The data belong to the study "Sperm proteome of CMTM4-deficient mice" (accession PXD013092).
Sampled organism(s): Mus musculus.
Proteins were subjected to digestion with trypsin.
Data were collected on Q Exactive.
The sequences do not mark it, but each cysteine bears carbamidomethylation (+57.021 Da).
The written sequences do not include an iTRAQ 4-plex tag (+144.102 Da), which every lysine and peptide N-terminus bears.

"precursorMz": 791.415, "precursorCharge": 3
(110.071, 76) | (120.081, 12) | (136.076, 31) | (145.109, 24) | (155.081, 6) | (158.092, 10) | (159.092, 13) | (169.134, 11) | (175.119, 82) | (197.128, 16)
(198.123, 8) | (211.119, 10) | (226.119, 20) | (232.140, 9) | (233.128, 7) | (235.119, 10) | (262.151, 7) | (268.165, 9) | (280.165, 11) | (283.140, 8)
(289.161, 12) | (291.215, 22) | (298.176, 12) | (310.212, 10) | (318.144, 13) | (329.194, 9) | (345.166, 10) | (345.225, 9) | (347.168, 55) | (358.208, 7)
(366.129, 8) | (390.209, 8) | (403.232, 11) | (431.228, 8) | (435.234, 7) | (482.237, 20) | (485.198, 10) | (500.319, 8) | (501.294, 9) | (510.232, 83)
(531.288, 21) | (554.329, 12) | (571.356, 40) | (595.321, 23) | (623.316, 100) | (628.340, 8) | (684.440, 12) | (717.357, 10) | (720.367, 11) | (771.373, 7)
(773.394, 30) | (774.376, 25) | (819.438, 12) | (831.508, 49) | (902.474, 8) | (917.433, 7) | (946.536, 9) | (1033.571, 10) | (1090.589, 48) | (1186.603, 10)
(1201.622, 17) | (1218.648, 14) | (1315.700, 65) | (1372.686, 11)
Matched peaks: 110.07 is imm. H | 120.08 is imm. F | 136.08 is imm. Y | 145.11 is intact tag | 158.09 is y1-NH3 | 169.13 is PV-CO internal | 175.12 is y1 | 197.13 is PV internal | 198.12 is PQ-CO internal | 226.12 is PQ internal | 232.14 is b1 | 235.12 is HP internal | 262.15 is y2 | 280.17 is PVT-H2O internal | 283.14 is PQG internal | 298.18 is PVT internal | 310.21 is LPV internal | 347.17 is b2 | 358.21 is y3-NH3 | 435.23 is PVTH internal | 482.24 is a3 | 485.20 is PQGSD internal | 510.23 is b3 | 554.33 is y5-NH3 | 571.36 is y5 | 595.32 is a4 | 623.32 is b4 | 684.44 is y6 | 720.37 is b5 | 771.37 is b13^2+ | 819.44 is b6 | 831.51 is y7 | 902.47 is b7-H2O | 946.54 is y8 | 1033.57 is y9 | 1090.59 is y10 | 1201.62 is y11-NH3 | 1218.65 is y11 | 1315.70 is y12
Candidates:
  SDYLPVTHPQGSDFLPVLSR 0.99
Mods: only the fixed ones; Matched intensity: 77%; Backbone bonds with an ion: 16 of 19; Protein: Stabilizer of axonemal microtubules 4 (Saxo4, Q148A4); Residues: 240-259; Order not fixed by the main ion series: T7-H8, P16-L18